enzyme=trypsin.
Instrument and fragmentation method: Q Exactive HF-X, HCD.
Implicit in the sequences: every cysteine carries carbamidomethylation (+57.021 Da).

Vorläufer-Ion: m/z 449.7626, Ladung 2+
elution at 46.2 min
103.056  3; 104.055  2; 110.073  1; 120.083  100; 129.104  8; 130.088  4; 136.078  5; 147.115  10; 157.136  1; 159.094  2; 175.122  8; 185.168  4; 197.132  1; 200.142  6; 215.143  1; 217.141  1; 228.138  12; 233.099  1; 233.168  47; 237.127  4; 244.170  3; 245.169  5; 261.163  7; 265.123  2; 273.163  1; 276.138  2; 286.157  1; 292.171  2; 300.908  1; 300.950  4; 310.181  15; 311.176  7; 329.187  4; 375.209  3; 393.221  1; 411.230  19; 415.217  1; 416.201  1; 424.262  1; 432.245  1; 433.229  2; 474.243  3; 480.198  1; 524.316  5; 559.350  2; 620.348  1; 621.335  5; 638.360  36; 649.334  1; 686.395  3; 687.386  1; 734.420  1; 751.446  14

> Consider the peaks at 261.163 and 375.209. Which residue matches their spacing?
The spacing comes out at 114.046. That corresponds to asparagine (N), residue mass 114.043.

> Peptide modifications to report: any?
Modifications to report: none.

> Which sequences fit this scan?
#1 FLNITYK	0.99

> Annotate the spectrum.
120.08 Imm-F, 129.10 y1-H2O, 130.09 y1-NH3, 136.08 Imm-Y, 147.12 y1, 197.13 int IT-H2O, 200.14 int LN-CO, 215.14 int IT, 228.14 int LN, 233.17 a2, 237.13 int TY-CO, 261.16 b2, 265.12 int TY, 292.17 y2-H2O, 310.18 y2, 311.18 int NIT-H2O, 329.19 int NIT, 375.21 b3, 393.22 y3-H2O, 411.23 y3, 524.32 y4, 620.35 y5-H2O, 621.34 y5-NH3, 638.36 y5, 734.42 y6-NH3, 751.45 y6

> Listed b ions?
b2 and b3.

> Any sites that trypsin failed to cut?
The peptide contains none.

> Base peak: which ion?
Ion: Imm-F. m/z: 120.083. Corresponds to the immonium ion of phenylalanine.

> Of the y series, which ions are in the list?
y1, y2, y3, y4, y5 and y6.